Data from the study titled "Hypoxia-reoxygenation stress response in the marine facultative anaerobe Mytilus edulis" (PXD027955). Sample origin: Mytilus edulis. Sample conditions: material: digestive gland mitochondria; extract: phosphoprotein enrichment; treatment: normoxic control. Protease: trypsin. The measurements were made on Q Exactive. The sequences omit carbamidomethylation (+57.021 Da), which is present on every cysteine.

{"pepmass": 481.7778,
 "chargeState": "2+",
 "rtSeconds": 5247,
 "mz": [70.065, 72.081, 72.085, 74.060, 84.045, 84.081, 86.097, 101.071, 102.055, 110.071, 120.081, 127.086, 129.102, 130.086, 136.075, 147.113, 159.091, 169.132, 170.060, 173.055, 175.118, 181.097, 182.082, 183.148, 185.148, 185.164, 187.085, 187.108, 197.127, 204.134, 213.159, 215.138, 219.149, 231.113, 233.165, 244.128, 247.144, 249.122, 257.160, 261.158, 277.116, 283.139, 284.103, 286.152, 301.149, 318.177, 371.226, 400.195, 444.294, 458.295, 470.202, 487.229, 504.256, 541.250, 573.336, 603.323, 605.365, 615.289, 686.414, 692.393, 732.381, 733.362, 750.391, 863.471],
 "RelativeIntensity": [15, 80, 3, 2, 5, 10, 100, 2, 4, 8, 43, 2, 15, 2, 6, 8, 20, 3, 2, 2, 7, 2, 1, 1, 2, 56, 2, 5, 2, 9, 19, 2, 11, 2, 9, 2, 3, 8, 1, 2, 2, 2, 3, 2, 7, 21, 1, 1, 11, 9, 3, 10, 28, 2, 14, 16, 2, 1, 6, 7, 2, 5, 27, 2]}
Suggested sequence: VLFVWNGK
Confidence: 0.99
Formula: C48H71N11O10
Calculated monoisotopic mass: 961.5385 Da
Precursor mass error: +2.6 ppm
Bonds covered: 7 of 7
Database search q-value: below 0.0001
Source protein: VIL1 (MEDL_37850, A0A8S3SZZ0)
Protein's organism: Mytilus edulis
Measured neutral mass: 961.541 Da
Stretches of unproven order: none
Fragment ions:
147.113: y1 +K
204.134: y2 +G
318.177: y3 +N
504.256: y4 +W
603.323: y5 +V
750.391: y6 +F
863.471: y7 +L
213.159: b2 +VL
129.102: y1-18
130.086: y1-17
187.108: y2-17
301.149: y3-17
487.229: y4-17
733.362: y6-17
185.164: a2
219.149: internal-FV-28
233.165: internal-LF-28
247.144: internal-FV
261.158: internal-LF
286.152: internal-VW
400.195: internal-VWN
72.081: immonium V
84.081: immonium K-17
86.097: immonium L/I
120.081: immonium F
159.091: immonium W